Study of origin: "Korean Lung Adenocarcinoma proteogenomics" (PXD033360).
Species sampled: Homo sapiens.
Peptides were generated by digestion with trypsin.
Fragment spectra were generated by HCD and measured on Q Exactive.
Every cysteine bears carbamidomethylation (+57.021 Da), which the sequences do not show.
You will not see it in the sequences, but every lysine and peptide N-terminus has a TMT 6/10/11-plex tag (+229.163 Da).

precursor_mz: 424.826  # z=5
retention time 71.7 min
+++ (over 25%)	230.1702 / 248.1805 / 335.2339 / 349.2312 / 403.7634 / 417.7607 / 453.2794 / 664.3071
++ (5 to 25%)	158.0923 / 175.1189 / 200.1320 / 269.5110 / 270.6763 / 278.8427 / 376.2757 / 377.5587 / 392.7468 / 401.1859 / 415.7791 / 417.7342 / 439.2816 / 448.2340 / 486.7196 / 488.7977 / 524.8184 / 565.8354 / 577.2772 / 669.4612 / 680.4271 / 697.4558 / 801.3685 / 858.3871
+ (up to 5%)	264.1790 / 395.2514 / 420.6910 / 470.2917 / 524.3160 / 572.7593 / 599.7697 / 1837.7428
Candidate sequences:
- RTPIHAAATNGHSECLR - confident, 99%
Calculated monoisotopic mass: 2119.0908 Da
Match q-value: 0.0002
Source protein: Serine/threonine-protein phosphatase 6 regulatory ankyrin repeat subunit A (ANKRD28, O15084)
Species: Homo sapiens
Neutral mass: 2119.094 Da
Annotated peaks: 158.09 (y1-NH3) | 175.12 (y1) | 230.17 (whole tag) | 278.84 (b5³⁺) | 349.23 (b4²⁺) | 401.19 (y6²⁺) | 417.76 (b5²⁺) | 420.69 (y7-H2O²⁺) | 448.23 (y3) | 453.28 (b6²⁺) | 470.29 (b2-NH3) | 486.72 (y8²⁺) | 488.80 (b7²⁺) | 524.32 (b8²⁺) | 565.84 (b9-H2O²⁺) | 572.76 (y10²⁺) | 577.28 (y4) | 599.77 (y11-NH3²⁺) | 664.31 (y5) | 669.46 (a4) | 680.43 (b4-NH3) | 697.46 (b4) | 801.37 (y6) | 858.39 (y7)